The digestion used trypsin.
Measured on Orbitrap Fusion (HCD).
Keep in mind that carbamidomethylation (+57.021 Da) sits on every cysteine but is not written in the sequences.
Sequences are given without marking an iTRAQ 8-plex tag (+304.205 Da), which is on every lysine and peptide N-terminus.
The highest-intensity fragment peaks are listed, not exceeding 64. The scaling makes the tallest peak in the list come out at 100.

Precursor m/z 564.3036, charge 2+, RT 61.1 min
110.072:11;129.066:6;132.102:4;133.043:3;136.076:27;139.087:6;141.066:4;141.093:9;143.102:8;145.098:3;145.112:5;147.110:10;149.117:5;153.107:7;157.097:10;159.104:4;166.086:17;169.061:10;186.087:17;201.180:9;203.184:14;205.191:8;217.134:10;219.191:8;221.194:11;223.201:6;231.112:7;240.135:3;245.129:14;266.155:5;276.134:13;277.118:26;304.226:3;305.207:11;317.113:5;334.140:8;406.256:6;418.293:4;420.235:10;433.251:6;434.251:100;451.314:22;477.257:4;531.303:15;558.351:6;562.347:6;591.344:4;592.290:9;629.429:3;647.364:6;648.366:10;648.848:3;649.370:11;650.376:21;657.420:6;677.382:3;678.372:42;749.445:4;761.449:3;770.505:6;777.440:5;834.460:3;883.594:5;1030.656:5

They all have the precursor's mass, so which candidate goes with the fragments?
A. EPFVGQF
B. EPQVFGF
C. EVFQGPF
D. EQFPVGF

(A)
b and y ions matched to peaks: 6 for A, 3 for B, 2 for C and 2 for D.

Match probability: 0.98
Matched peaks: {"b1": 434.251, "b3": 678.372, "y2-NH3": 277.118, "a3": 650.376, "y1": 166.086, "b2": 531.303, "y2-H2O": 276.134, "y3-NH3": 334.140, "a1": 406.256, "b4": 777.440, "a4": 749.445, "b5": 834.460}